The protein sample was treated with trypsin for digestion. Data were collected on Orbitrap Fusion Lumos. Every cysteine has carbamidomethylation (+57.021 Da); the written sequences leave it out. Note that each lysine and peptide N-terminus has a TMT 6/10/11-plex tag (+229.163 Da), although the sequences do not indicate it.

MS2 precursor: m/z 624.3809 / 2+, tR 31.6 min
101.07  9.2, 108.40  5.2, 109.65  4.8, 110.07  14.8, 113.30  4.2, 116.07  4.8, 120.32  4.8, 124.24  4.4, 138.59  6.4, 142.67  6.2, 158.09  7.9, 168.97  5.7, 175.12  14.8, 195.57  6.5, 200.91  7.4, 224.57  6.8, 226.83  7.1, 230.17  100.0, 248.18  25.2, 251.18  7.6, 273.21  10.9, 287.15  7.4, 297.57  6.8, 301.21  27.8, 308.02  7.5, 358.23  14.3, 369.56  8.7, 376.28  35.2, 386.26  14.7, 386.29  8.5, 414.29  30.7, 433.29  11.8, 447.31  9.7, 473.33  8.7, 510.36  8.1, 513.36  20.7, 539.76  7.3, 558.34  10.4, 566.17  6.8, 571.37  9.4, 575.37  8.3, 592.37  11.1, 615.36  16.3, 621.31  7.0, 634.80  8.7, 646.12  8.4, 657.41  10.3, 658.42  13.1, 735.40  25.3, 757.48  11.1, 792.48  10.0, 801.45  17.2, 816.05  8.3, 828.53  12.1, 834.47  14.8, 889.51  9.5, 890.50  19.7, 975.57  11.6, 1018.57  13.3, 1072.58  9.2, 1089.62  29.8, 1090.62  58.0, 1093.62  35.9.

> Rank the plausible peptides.
ALVCQAK (confidence 99%)

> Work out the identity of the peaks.
mz,ion
101.07,imm. Q
230.17,whole tag
273.21,a1
301.21,b1
376.28,y1
386.29,a2
414.29,b2
447.31,y2
513.36,b3
558.34,y3-NH3
575.37,y3
735.40,y4
801.45,b5
834.47,y5